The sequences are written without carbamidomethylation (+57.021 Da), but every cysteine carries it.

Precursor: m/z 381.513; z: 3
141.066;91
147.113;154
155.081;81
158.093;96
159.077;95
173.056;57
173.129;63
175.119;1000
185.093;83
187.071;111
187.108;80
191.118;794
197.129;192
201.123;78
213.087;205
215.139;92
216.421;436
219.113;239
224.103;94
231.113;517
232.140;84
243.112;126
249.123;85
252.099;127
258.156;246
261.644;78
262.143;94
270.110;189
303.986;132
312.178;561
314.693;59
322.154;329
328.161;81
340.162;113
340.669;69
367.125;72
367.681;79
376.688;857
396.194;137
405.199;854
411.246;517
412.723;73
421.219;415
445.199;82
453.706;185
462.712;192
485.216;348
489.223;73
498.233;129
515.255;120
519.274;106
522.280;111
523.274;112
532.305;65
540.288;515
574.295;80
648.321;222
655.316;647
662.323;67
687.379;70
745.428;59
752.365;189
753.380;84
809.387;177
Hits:
#1 FADGPDEVHR - confident, 99%
Mods: none; Molecular formula: C49H71N15O17; Calculated monoisotopic mass: 1141.5152 Da; Bonds covered: 9 of 9; Residues the ladder does not order: none
Interpreted peaks: 155.081 -> int GP, 158.093 -> y1-NH3, 159.077 -> int AD-CO, 173.056 -> int DG, 175.119 -> y1, 185.093 -> int PD-CO, 187.071 -> int AD, 191.118 -> a2, 213.087 -> int PD, 219.113 -> b2, 261.644 -> y4-H2O++, 270.110 -> int DGP, 312.178 -> y2, 328.161 -> y5++, 367.681 -> y6-H2O++, 376.688 -> y6++, 396.194 -> y7-H2O++, 405.199 -> y7++, 411.246 -> y3, 453.706 -> y8-H2O++, 462.712 -> y8++, 489.223 -> y9-H2O++, 498.233 -> y9++, 522.280 -> y4-H2O, 540.288 -> y4, 655.316 -> y5, 752.365 -> y6, 809.387 -> y7

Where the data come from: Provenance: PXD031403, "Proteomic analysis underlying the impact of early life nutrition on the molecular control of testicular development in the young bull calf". The sample was sourced from Bos taurus. Sample details: material: testes parenchyma. Peptides were generated by digestion with trypsin. Setup: Q Exactive, HCD.